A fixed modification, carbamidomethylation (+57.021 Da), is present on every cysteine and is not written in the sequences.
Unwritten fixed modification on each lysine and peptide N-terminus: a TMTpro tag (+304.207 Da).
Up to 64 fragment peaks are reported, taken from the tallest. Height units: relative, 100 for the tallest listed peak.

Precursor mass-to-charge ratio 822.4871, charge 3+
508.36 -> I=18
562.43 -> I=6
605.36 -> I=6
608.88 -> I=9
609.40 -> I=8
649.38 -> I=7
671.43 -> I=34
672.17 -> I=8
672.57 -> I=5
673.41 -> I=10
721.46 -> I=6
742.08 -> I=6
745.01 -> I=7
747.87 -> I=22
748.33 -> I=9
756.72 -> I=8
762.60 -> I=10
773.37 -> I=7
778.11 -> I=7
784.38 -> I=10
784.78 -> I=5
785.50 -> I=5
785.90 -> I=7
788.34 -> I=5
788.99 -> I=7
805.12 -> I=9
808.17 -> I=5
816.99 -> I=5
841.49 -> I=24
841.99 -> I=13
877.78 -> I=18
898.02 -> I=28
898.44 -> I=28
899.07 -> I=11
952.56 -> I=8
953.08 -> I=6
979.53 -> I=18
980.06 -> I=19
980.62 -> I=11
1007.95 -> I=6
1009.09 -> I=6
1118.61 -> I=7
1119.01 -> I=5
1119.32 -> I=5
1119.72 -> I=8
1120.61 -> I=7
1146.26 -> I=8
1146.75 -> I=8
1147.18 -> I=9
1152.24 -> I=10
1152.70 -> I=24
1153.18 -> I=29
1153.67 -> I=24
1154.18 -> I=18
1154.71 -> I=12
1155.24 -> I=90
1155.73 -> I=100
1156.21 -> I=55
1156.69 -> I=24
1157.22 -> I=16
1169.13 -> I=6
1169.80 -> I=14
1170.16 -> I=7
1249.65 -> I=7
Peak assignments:
508.36: y(2)
562.43: b(3)
608.88: y(5)++
649.38: b(4)
671.43: y(3)
673.41: y(12)+++ or y(6)++
762.60: b(5)
784.38: y(4)
841.49: b(10)++
898.02: b(11)++
952.56: y(11)++
979.53: b(12)++
1009.09: y(12)++
1249.65: b(9)
Candidates, best first:
1) GSISIQTEEKIYGK (prob. 0.99)
Modified residues: only the fixed ones
Chemical formula: C92[13C]21H188N20[15N]6O33
Theoretical neutral mass: 2464.4359 Da
Error: +1.5 ppm
Matched intensity: 21%
Backbone bonds with an ion: 8 of 13
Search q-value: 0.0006
Order not shown by the fragments: G1-S2, Q6-E9, G13-K14

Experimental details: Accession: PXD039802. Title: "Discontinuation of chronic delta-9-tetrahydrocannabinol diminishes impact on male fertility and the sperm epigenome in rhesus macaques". The biological source of the sample is Macaca mulatta. Sample details: run type: fraction series; material: seminal fluid; mixed conditions: pre-THC, moderate THC, heavy THC and post-discontinuation samples plus pooled reference. Protease used: trypsin. Instrument | Orbitrap Fusion. The fragment scans are low resolution (about ±0.5 m/z).